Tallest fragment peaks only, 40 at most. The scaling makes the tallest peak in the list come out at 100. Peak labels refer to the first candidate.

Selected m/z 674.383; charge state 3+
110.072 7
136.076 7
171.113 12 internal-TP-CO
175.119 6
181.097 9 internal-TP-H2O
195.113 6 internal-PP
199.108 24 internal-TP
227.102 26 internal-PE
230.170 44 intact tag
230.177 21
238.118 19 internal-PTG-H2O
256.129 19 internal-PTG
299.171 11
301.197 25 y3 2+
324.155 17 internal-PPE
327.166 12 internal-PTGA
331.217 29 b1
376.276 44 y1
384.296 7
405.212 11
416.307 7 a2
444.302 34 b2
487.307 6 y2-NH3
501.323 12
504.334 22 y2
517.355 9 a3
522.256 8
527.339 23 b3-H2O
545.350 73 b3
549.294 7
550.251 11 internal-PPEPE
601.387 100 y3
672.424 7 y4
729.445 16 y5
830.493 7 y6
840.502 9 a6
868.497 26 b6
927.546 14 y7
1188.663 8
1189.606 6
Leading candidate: (+229.16)-TITPPEPEPTGAPQK(+229.16) (prob. 99%)
Modifications: a TMT 6/10/11-plex tag on the N-terminus and a TMT 6/10/11-plex tag on K15 | Chemical formula: C85[13C]8H151N19[15N]2O28 | Theoretical neutral mass: 2020.1247 Da | Backbone bonds with an ion: 11 of 14 | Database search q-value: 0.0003 | Taxon: Homo sapiens | Precursor neutral mass: 2020.127 Da | Order not fixed by the main ion series: P4-E6, P7-E8

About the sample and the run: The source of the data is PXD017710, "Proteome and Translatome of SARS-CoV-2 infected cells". The sample was prepared from Homo sapiens. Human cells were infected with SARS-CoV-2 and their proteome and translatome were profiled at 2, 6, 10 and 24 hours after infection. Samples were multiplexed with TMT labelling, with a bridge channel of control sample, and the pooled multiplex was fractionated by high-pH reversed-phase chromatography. Proteins were proteolysed with trypsin. Instrument used: Q Exactive HF. Fragmentation used: HCD.